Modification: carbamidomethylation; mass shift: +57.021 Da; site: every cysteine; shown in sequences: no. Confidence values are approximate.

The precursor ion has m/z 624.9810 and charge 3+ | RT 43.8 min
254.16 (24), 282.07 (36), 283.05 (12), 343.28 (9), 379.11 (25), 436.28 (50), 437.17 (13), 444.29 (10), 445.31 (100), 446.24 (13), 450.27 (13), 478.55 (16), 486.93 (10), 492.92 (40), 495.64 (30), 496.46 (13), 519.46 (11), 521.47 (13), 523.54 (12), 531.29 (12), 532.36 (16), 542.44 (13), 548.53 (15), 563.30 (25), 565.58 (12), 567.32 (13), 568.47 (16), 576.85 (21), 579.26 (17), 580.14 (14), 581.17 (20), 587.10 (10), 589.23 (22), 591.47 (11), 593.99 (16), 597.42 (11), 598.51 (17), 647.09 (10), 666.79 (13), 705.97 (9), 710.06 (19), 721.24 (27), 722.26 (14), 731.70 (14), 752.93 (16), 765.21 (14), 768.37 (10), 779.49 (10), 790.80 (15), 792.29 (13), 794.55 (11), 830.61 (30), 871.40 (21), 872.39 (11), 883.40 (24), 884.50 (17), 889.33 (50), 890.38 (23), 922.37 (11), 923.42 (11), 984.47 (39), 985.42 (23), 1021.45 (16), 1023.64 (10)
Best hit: LVHSEFGITPATGVCER (confidence 0.99)
Molecular formula: C81H129N23O26S; Intensity explained: 48%; Backbone bonds with an ion: 6 of 16; Source protein: Uncharacterized protein (TCDM_04041, V5B266); Species: Trypanosoma cruzi
Fragment matches: 563.30: y4 | 282.07: y4^2 | 721.24: y6 | 792.29: y7 | 889.33: y8 | 445.31: y8^2 | 495.64: y9^2 | 830.61: y15^2 | 883.40: b8 | 984.47: b9 | 492.92: b9^2 | 576.85: b11^2 | 436.28: y8-18^2 | 532.36: b10-18^2 | 722.26: y6+i | 884.50: b8+i | 890.38: y8+i | 985.42: b9+i

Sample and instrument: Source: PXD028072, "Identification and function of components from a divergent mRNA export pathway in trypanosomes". The sample under study is from Trypanosoma cruzi Dm28c. Sample conditions: strain: Dm28c; genotype: wild type. Peptides were generated by digestion with trypsin. Acquisition instrument: LTQ Orbitrap XL ETD. Fragment masses are of low resolution, good to about 0.5 m/z.